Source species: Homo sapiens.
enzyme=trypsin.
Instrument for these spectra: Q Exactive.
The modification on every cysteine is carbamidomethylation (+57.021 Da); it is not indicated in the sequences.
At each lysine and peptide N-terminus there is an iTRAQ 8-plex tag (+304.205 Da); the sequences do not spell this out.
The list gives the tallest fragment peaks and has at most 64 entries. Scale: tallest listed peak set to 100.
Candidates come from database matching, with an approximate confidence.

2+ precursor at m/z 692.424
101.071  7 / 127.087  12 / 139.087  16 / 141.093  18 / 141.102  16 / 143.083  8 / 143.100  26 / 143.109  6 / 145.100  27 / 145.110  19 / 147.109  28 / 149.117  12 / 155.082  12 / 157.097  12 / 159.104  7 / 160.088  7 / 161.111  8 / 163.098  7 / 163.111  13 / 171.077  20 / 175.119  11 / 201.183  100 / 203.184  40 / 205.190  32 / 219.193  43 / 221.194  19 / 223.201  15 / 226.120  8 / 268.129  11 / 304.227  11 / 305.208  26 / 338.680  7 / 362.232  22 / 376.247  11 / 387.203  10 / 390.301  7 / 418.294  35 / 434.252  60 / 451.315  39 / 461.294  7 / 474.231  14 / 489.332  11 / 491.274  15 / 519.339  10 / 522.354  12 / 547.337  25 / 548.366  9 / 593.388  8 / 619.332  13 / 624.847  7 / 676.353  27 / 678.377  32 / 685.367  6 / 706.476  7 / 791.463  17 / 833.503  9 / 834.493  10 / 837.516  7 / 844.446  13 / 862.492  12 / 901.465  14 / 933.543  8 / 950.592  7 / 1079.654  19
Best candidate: EIMLAAK (almost certain)
Modified residues: only the fixed ones; Elemental formula: C48[13C]14H110N14[15N]2O16S; Monoisotopic mass: 1382.8417 Da; Matched intensity: 25%; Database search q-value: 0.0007; Precursor neutral mass: 1382.833 Da; Order taken from the database: none
Identified fragments: cleaved tag at 305.208, int. MLAA at 387.203, b1 at 434.252, y1 at 451.315, a2 at 519.339, y2 at 522.354, b2 at 547.337, y3 at 593.388, b3 at 678.377, y4 at 706.476, b4 at 791.463, y5 at 837.516, b5 at 862.492, b6 at 933.543, y6 at 950.592